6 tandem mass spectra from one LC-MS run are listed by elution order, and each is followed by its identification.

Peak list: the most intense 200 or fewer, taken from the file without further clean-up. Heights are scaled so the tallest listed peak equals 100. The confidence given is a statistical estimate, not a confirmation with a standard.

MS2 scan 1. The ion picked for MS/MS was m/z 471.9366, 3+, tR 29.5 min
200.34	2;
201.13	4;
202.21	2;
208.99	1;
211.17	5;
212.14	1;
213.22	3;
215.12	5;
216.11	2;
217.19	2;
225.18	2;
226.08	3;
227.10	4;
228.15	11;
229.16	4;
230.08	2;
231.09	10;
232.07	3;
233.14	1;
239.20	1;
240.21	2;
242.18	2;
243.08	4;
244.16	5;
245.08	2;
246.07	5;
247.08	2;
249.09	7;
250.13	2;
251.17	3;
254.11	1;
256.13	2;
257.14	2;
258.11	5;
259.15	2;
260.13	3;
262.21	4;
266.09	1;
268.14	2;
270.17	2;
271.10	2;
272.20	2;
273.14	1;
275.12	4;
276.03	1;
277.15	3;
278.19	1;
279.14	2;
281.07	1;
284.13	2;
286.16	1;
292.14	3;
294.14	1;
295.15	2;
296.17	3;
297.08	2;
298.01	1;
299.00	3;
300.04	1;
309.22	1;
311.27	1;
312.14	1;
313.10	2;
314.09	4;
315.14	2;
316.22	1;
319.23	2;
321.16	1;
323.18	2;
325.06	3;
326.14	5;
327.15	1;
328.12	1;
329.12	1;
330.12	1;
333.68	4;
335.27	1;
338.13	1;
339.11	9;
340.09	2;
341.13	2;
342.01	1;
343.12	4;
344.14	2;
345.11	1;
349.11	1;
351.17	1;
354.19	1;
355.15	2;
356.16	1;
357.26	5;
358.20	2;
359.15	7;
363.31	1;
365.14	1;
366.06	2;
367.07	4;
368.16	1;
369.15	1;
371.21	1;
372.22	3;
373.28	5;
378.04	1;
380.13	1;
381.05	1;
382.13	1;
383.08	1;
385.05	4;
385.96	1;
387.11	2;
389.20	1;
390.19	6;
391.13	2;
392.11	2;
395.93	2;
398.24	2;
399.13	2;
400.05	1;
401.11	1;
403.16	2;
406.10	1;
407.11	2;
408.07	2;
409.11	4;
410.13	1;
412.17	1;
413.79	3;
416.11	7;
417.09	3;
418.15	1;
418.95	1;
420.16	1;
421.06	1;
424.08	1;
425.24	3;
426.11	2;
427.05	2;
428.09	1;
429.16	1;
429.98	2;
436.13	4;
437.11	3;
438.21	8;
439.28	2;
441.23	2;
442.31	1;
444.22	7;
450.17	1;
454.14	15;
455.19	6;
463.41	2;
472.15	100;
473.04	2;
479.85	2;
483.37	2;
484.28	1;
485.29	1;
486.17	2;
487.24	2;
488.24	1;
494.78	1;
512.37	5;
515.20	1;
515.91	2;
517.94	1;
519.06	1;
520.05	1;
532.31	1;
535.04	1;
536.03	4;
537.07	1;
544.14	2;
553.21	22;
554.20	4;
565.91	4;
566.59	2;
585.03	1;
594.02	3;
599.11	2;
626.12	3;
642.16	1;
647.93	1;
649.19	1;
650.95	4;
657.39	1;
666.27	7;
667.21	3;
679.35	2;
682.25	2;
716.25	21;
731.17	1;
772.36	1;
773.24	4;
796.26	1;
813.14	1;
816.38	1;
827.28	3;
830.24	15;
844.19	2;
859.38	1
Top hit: LGITAAAHFAASKR
Certainty: high
Next best: none in contention
Peaks accounted for:
mz,ion
231.09,y(4)^2
390.19,y(3)
391.13,y(3)+i
438.21,b(5)-18
439.28,b(5)-18+i
479.85,y(9)^2
532.31,y(5)
565.91,y(11)^2
650.95,y(13)^2
679.35,y(6)

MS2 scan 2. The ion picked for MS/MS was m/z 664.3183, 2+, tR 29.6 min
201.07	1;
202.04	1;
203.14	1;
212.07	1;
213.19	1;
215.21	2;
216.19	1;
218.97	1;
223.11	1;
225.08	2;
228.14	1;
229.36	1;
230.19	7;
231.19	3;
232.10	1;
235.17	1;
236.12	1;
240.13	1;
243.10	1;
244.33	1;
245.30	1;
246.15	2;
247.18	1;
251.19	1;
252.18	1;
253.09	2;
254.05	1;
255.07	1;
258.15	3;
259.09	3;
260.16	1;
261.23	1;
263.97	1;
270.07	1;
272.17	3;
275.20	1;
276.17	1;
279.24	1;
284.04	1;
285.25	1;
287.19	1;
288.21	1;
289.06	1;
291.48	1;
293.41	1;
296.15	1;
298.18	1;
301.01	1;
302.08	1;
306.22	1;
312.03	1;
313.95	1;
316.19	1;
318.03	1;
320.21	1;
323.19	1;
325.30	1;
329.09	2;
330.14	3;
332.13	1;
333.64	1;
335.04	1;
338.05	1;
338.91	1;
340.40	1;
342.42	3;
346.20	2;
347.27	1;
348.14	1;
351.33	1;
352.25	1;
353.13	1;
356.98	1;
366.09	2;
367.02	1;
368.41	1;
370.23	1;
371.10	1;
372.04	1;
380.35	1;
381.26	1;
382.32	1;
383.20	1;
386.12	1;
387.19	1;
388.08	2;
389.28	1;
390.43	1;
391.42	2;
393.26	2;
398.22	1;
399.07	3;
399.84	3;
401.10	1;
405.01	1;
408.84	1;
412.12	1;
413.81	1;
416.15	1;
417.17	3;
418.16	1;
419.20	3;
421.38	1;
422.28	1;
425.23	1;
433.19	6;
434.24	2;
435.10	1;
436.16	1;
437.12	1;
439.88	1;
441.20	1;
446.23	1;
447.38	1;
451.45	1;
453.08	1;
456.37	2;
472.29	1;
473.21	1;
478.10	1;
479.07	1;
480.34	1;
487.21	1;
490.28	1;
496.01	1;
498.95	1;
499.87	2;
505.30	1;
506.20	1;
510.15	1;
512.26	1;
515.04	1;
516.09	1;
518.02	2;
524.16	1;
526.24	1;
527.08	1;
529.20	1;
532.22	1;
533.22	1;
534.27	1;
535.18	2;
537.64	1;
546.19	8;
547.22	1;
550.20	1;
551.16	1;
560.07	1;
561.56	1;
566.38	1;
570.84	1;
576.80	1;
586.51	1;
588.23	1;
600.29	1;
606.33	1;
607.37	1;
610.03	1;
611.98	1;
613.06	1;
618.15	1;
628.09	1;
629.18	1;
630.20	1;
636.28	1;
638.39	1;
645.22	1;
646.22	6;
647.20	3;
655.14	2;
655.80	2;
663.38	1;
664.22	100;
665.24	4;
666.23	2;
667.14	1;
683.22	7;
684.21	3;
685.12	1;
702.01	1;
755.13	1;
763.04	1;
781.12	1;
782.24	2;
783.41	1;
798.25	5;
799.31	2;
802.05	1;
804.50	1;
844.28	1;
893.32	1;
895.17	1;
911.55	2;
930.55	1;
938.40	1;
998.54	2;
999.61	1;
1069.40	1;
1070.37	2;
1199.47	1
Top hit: (pyro)-QFASLDHLSNGR
Certainty: fairly high
Next best: none in contention
Peaks accounted for:
mz,ion
302.08,a(3)
312.03,b(3)-18
330.14,b(3)
342.42,y(6)^2
346.20,y(3)
399.07,b(4)-18
399.84,y(7)^2
417.17,b(4)
418.16,b(4)+i
433.19,y(4)
434.24,y(4)+i
512.26,b(5)-18
546.19,y(5)
547.22,y(5)+i
645.22,b(6)
683.22,y(6)
684.21,y(6)+i
782.24,b(7)
783.41,b(7)+i
798.25,y(7)
799.31,y(7)+i
911.55,y(8)
998.54,y(9)
999.61,y(9)+i
1069.40,y(10)

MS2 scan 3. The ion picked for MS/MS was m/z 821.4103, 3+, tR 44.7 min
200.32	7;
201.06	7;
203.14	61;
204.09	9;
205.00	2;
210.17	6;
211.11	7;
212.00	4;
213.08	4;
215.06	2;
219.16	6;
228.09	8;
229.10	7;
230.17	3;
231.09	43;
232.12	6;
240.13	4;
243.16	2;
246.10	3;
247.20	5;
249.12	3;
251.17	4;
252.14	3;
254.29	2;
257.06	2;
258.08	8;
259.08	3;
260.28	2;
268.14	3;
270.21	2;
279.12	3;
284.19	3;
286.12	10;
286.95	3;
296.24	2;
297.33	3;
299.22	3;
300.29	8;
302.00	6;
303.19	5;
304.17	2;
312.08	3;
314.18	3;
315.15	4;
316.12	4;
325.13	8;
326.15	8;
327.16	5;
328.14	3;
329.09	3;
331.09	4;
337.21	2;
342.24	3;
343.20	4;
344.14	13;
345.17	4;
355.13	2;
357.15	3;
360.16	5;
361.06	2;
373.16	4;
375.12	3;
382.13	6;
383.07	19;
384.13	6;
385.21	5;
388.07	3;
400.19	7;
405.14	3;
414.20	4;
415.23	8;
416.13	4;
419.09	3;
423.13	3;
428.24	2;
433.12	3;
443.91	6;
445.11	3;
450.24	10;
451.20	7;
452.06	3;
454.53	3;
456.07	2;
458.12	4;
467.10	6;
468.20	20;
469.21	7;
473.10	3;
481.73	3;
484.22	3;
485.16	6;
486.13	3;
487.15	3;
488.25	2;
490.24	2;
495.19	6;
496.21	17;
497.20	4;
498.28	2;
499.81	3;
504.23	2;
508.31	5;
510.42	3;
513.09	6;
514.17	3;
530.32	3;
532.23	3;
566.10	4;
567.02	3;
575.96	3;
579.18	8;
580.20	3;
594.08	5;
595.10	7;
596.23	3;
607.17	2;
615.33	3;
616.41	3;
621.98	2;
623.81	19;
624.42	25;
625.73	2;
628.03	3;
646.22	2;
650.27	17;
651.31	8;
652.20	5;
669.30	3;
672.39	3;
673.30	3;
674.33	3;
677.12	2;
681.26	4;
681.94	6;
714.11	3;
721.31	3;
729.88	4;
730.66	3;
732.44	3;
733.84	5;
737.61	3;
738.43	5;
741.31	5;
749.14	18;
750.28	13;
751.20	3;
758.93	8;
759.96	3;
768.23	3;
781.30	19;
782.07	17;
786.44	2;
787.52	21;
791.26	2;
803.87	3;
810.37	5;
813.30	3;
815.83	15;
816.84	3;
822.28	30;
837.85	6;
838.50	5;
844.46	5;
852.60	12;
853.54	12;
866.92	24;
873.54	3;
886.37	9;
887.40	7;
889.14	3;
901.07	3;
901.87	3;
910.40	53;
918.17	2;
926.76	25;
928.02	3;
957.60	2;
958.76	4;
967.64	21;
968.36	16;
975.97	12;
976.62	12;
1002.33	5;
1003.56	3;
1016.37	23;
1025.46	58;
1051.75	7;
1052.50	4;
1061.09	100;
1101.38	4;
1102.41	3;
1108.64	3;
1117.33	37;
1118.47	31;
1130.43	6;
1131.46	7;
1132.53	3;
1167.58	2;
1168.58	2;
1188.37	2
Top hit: QVDGIVFMGGNITDEHVAEFKR
Certainty: high
Next best: none in contention
Peaks accounted for:
mz,ion
228.09,b(2)
286.12,y(2)-17
383.07,b(4)-17
384.13,b(4)-17+i
400.19,b(4)
450.24,y(3)
496.21,b(5)-17
497.20,b(5)-17+i
650.27,y(5)
651.31,y(5)+i
749.14,y(6) or y(13)-18^2
852.60,y(15)^2
886.37,y(7)
975.97,y(17)^2

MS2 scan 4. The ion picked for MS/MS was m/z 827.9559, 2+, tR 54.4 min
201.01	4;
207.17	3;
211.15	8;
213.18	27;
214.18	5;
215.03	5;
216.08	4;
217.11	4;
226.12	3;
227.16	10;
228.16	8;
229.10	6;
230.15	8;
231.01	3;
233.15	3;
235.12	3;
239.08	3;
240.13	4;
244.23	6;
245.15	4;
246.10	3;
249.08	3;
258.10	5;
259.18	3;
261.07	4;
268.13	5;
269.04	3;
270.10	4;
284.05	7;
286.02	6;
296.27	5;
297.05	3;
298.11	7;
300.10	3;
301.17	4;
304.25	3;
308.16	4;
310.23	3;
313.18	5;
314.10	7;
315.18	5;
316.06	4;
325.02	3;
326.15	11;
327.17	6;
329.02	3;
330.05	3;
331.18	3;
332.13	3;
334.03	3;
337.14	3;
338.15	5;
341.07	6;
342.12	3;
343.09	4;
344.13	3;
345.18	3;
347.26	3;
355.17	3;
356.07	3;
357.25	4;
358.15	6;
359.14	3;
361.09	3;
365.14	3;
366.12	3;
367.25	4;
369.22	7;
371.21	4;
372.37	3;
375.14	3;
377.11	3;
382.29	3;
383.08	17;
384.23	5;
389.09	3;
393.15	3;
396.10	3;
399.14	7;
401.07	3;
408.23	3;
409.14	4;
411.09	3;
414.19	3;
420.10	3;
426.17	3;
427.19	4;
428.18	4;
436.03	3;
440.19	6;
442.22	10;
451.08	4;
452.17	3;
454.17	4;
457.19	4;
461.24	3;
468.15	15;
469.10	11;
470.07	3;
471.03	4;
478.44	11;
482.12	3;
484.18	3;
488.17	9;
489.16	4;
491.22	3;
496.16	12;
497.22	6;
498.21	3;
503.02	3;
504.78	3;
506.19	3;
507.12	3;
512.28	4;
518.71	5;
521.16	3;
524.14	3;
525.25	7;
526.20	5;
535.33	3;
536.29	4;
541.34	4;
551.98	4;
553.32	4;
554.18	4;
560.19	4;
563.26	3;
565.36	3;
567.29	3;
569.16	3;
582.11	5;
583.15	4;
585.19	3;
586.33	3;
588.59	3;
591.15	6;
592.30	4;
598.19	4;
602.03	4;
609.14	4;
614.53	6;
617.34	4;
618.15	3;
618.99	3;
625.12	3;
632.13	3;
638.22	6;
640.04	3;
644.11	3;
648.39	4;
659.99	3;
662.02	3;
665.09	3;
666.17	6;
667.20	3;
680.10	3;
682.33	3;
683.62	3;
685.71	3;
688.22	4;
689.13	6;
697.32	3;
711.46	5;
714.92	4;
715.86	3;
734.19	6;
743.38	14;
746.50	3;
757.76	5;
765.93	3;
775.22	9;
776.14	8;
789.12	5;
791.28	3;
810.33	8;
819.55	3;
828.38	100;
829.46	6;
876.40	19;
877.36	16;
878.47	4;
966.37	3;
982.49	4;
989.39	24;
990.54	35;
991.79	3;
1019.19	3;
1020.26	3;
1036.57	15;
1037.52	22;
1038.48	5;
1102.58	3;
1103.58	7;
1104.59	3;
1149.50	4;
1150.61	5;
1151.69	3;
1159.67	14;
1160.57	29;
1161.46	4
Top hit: GLPDLGIITSAEIAER
Certainty: high
Next best: none in contention
Peaks accounted for:
mz,ion
268.13,b(3)
304.25,y(2)
375.14,y(3)
383.08,b(4)
384.23,b(4)+i
468.15,a(5)
488.17,y(4)
489.16,y(4)+i
496.16,b(5)
525.25,a(6)
535.33,b(6)-18
688.22,y(6)
743.38,y(14)^2
775.22,y(7)
876.40,y(8)
989.39,y(9)
1102.58,y(10)
1149.50,b(12)-18
1159.67,y(11)

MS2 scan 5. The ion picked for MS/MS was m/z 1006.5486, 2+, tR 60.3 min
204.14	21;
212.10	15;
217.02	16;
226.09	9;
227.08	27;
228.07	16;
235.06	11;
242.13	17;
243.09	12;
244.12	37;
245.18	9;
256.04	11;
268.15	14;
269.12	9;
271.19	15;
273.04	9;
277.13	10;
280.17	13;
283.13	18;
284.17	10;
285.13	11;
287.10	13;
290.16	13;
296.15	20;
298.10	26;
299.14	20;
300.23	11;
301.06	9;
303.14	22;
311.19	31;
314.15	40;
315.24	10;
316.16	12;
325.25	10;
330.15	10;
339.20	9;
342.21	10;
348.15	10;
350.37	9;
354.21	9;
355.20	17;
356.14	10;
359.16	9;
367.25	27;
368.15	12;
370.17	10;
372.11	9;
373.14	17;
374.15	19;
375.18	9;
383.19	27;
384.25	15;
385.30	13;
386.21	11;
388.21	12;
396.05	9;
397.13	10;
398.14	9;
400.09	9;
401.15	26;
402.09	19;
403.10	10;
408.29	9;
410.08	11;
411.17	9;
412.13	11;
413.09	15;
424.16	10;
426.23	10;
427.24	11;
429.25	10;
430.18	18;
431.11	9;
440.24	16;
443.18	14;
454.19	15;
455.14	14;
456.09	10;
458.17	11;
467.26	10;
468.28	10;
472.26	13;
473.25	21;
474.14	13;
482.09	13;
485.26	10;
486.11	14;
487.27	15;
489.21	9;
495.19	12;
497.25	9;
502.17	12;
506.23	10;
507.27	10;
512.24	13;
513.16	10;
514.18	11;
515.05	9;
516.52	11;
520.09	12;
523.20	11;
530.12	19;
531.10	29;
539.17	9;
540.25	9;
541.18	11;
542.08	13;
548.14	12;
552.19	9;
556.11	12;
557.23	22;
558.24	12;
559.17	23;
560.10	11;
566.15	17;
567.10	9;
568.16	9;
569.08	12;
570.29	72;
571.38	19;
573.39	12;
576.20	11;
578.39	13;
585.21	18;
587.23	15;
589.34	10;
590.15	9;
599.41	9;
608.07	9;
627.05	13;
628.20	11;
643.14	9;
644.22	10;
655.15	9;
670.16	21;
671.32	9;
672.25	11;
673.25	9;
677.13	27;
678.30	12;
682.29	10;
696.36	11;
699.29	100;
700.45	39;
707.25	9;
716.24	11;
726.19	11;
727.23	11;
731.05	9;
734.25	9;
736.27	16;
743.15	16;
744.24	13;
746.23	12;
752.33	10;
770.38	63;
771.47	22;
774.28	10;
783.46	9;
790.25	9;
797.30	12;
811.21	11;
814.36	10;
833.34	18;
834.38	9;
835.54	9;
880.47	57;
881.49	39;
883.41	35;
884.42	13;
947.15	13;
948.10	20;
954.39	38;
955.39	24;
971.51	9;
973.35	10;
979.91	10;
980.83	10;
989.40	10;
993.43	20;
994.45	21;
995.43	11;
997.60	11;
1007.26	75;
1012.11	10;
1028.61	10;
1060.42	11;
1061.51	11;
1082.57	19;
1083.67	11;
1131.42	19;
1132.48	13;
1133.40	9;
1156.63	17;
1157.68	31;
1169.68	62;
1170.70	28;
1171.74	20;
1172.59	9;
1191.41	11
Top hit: WGGEELAIYLPNVPVAVGK
Certainty: fairly high
Next best: none in contention
Peaks accounted for:
mz,ion
204.14,y(2)
226.09,b(2)-18
244.12,b(2)
273.04,a(3)
283.13,b(3)-18
303.14,y(3)
374.15,y(4)
412.13,b(4)-18
430.18,b(4)
473.25,y(5)
541.18,b(5)-18
559.17,b(5)
560.10,b(5)+i
570.29,y(6)
571.38,y(6)+i
672.25,b(6)
743.15,b(7)
783.46,y(8)
880.47,y(9)
881.49,y(9)+i
993.43,y(10)
997.60,parent-18^2
1156.63,y(11)

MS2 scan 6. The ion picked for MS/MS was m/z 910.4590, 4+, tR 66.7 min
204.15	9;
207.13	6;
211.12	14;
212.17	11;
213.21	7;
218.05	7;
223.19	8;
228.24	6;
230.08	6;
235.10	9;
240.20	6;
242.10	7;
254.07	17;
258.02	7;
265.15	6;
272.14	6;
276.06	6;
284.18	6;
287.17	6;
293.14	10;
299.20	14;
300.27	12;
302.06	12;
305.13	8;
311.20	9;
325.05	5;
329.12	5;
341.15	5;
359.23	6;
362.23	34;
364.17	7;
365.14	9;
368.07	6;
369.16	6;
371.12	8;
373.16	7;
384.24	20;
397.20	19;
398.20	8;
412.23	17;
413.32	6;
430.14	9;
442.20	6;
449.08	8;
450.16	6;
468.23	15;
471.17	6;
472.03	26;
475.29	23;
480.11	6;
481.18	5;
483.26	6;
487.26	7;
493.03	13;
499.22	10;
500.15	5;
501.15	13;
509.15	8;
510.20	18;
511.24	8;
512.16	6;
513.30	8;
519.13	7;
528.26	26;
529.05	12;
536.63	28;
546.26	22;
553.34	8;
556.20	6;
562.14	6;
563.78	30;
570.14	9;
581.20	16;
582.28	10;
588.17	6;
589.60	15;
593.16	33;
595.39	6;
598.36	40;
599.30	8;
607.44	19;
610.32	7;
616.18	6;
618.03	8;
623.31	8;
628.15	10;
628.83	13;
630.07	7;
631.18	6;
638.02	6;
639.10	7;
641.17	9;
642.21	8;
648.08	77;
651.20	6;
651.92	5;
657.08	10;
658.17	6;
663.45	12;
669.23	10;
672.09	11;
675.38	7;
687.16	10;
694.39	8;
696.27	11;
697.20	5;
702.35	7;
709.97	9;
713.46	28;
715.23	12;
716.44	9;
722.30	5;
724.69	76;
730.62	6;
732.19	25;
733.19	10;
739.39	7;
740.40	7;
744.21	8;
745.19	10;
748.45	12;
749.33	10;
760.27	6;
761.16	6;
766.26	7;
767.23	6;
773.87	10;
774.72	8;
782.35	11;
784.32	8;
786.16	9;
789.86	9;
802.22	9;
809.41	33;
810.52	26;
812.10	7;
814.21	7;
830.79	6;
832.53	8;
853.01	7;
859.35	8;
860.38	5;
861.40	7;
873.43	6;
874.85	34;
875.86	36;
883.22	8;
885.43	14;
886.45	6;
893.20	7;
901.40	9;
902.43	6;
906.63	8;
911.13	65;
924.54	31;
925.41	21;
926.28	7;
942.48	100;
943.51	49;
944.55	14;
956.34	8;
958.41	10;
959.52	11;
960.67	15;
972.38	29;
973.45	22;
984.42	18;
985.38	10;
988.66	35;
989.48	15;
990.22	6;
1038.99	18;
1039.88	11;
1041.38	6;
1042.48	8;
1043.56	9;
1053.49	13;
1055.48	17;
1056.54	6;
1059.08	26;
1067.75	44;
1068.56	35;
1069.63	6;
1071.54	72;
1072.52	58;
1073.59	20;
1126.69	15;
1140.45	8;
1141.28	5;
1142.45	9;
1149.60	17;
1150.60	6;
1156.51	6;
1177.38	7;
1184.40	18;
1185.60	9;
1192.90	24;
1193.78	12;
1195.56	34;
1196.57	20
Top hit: LPIWIADYVLASYGTGAVMAVPGHDERDFEFAK
Certainty: high
Next best: none in contention
Peaks accounted for:
mz,ion
211.12,b(2)
218.05,y(2)
365.14,y(3)
510.20,b(4)
511.24,b(4)+i
641.17,y(5)
694.39,b(6)
809.41,b(7)
874.85,y(15)^2
924.54,y(16)^2
972.38,b(8)
973.45,b(8)+i
988.66,y(18)^2
1038.99,y(19)^2
1041.38,y(8)
1053.49,b(9)-18
1067.75,y(20)^2
1071.54,b(9)
1072.52,b(9)+i
1156.51,y(9)

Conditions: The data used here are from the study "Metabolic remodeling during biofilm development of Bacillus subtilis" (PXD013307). Origin (species): Bacillus subtilis subsp. subtilis NCIB 3610 = ATCC 6051 = DSM 10. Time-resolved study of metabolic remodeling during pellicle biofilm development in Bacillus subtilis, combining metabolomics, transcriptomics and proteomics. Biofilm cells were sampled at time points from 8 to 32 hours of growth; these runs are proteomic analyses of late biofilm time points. Experimental condition: strain: NCIB 3610; material: pellicle biofilm cells; time: 28 h. Digested with trypsin. Fragmentation technique: HCD. Fragments were measured at unit resolution, so match them within 0.5 m/z.